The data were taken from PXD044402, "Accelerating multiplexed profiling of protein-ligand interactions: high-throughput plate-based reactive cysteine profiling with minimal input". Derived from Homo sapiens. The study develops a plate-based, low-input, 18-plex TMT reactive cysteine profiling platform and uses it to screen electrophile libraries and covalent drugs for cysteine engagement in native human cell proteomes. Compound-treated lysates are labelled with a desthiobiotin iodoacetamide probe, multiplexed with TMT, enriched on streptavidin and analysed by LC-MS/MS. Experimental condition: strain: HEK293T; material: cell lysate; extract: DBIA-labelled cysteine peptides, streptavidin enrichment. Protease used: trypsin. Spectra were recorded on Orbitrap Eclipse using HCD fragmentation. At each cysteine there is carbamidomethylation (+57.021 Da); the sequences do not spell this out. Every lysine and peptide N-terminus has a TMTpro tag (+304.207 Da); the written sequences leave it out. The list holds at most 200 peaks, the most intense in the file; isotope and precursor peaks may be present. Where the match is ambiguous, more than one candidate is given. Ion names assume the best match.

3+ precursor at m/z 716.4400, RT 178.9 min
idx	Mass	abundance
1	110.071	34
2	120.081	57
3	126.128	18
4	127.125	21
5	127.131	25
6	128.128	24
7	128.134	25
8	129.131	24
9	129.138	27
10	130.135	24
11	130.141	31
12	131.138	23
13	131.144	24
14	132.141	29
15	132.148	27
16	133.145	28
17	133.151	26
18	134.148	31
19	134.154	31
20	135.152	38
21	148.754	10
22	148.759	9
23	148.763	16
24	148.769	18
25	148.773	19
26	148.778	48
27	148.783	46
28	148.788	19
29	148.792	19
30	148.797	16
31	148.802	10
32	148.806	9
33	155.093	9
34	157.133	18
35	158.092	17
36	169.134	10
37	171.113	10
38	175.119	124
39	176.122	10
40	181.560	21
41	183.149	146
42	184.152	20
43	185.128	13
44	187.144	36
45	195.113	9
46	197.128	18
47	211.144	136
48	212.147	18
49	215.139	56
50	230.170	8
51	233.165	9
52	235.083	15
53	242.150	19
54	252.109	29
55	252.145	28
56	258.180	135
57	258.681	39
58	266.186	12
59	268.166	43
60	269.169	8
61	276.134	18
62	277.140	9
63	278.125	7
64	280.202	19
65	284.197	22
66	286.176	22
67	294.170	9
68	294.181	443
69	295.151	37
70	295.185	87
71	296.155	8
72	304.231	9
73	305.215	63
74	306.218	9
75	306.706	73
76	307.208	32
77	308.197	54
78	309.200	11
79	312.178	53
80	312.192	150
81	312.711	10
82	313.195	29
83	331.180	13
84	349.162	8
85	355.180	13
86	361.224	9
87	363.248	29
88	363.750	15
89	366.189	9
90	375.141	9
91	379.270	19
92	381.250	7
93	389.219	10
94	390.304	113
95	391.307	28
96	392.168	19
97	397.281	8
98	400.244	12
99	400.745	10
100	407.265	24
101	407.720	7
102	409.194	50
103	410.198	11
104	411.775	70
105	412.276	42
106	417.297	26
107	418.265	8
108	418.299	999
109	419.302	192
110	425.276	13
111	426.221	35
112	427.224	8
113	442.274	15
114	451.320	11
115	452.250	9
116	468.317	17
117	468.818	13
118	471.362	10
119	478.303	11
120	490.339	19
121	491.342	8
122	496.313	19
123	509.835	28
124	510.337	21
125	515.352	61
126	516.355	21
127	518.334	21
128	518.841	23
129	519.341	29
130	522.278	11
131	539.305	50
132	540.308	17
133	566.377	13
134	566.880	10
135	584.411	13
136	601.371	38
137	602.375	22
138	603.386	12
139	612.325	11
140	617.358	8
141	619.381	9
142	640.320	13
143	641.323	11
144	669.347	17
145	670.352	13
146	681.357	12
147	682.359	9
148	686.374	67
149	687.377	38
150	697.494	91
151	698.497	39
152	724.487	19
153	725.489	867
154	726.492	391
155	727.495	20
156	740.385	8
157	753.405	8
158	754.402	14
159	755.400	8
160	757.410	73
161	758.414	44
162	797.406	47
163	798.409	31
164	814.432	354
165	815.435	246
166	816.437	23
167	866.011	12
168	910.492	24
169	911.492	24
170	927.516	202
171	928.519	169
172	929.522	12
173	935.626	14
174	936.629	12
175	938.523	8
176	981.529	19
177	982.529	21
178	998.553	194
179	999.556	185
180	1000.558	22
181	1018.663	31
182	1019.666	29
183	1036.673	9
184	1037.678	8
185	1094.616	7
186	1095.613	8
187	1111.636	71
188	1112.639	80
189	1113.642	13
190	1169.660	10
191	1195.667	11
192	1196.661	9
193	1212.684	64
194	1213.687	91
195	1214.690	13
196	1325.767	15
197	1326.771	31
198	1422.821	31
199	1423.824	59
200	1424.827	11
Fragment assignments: y1 at 175.119, y2 at 312.178, y3 at 426.221, y4 at 539.305, y5 at 686.374, y6 at 757.410, y7 at 814.432, y7++ at 407.720, y8 at 927.516, y9 at 998.553, y10 at 1111.636, y11 at 1212.684, y12 at 1325.767, y13 at 1422.821, b1 at 418.299, b2 at 515.352, b4 at 725.489, b6 at 935.626, b7 at 1036.673, y1-NH3 at 158.092, y2-NH3 at 295.151, y3-NH3 at 409.194, y4-NH3 at 522.278, y5-NH3 at 669.347, y6-NH3 at 740.385, y7-NH3 at 797.406, y8-NH3 at 910.492, y9-NH3 at 981.529, y10-NH3 at 1094.616, y11-NH3 at 1195.667, b7-H2O at 1018.663, a1 at 390.304, a3 at 584.411, a4 at 697.494, int(LA-CO) at 157.133, int(LG) at 171.113, int(PL-CO) at 183.149, int(LA) at 185.128, int(LT-CO) at 187.144, int(PP) at 195.113, int(LT-H2O) at 197.128, int(PL) at 211.144, int(LT) at 215.139, int(ALG) at 242.150, int(NH) at 252.109, int(TLA-H2O) at 268.166, int(GAF) at 276.134, int(TLA) at 286.176, int(PLT-H2O) at 294.181, int(PPL) at 308.197, int(PLT) at 312.192, int(LGAF) at 389.219, int(LPLT) at 425.276, int(PLTLA) at 496.313, int(PPLPL) at 518.334, int(PPLPLT) at 619.381, Imm-H at 110.071, Imm-F at 120.081, cleaved tag at 305.215, reporter ion at 126.128, reporter ion at 127.125, reporter ion at 127.131, reporter ion at 128.128, reporter ion at 128.134, reporter ion at 129.131, reporter ion at 129.138, reporter ion at 130.135, reporter ion at 130.141, reporter ion at 131.138, reporter ion at 131.144, reporter ion at 132.141, reporter ion at 132.148, reporter ion at 133.145, reporter ion at 133.151, reporter ion at 134.148, reporter ion at 134.154, reporter ion at 135.152, y1 13C at 176.122, int(PL-CO) 13C at 184.152, int(PL) 13C at 212.147, int(TLA-H2O) 13C at 269.169, int(PLT-H2O) 13C at 295.185, y2-NH3 13C at 296.155, cleaved tag 13C at 306.218, int(PPL) 13C at 309.200, int(PLT) 13C at 313.195, a1 13C at 391.307, y3-NH3 13C at 410.198, b1 13C at 419.302, y3 13C at 427.224, b2 13C at 516.355, y4 13C at 540.308, y5-NH3 13C at 670.352, y5 13C at 687.377, a4 13C at 698.497, b4 13C at 726.492, b4 13C2 at 727.495, y6 13C at 758.414, y7-NH3 13C at 798.409, y7 13C at 815.435, y7 13C2 at 816.437, y8-NH3 13C at 911.492, y8 13C at 928.519, y8 13C2 at 929.522, b6 13C at 936.629, y9-NH3 13C at 982.529, y9 13C at 999.556, y9 13C2 at 1000.558, b7-H2O 13C at 1019.666, b7 13C at 1037.678, y10-NH3 13C at 1095.613, y10 13C at 1112.639, y10 13C2 at 1113.642, y11-NH3 13C at 1196.661, y11 13C at 1213.687, y11 13C2 at 1214.690
Leading candidate: LPPLPLTLALGAFLNHR [very high, 99%]
Mods: only the fixed ones; Formula: C96[13C]7H168N24[15N]2O23; Calculated monoisotopic mass: 2146.2951 Da; Intensity explained: 83%; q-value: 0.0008; Protein: Mitochondrial import receptor subunit TOM40 homolog (TOMM40, O96008); Protein positions: 332-348; Organism: Homo sapiens; Precursor neutral mass: 2146.298 Da; Order not fixed by the main ion series: P3-L4